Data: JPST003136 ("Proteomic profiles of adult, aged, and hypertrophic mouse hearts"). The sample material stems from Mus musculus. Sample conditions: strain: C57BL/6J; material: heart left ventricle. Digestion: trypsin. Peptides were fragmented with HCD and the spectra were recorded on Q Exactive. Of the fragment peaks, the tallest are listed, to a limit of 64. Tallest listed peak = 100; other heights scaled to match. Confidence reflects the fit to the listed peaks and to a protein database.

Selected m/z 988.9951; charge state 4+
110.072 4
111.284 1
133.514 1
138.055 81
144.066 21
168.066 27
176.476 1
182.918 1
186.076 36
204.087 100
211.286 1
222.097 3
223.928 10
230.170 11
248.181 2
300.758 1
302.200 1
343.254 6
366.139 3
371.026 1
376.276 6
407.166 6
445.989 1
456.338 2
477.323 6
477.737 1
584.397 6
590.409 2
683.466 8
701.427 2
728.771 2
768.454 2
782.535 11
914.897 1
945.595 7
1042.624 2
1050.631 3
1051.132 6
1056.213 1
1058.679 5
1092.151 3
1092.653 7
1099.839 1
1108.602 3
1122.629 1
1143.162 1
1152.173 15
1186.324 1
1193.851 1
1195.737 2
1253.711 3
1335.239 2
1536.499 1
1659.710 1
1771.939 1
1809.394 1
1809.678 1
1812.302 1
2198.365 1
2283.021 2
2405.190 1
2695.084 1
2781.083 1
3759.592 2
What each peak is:
| m/z | ion |
|---|---|
| 376.276 | y1 +K(tmt) |
| 477.323 | y2 +T |
| 590.409 | y3 +I |
| 343.254 | b1 +(tmt)-L |
| 456.338 | b2 +L |
| 584.397 | b3 +Q |
| 683.466 | b4 +V |
| 782.535 | b5 +V |
| 945.595 | b6 +Y |
| 1058.679 | b7 +L |
| 1195.737 | b8 +H |
| 138.055 | HexNAc fragment oxonium |
| 144.066 | HexNAc fragment oxonium |
| 168.066 | HexNAc-2H2O oxonium |
| 186.076 | HexNAc-H2O oxonium |
| 204.087 | HexNAc oxonium |
| 366.139 | HexHexNAc oxonium |
| 768.454 | Y1³⁺ |
| 1050.631 | Y0²⁺ |
| 1152.173 | Y1²⁺ |
| 1253.711 | Y2²⁺ |
| 110.072 | immonium H |
| 230.170 | tag ion |
| 1051.132 | Y0²⁺+i |
Top hit: (tmt)-LLQVVYLHSNNITK(tmt) plus an N-glycan near 1851 Da; its composition is open, taking the precursor as the M+2 isotope peak (fairly high, 90%)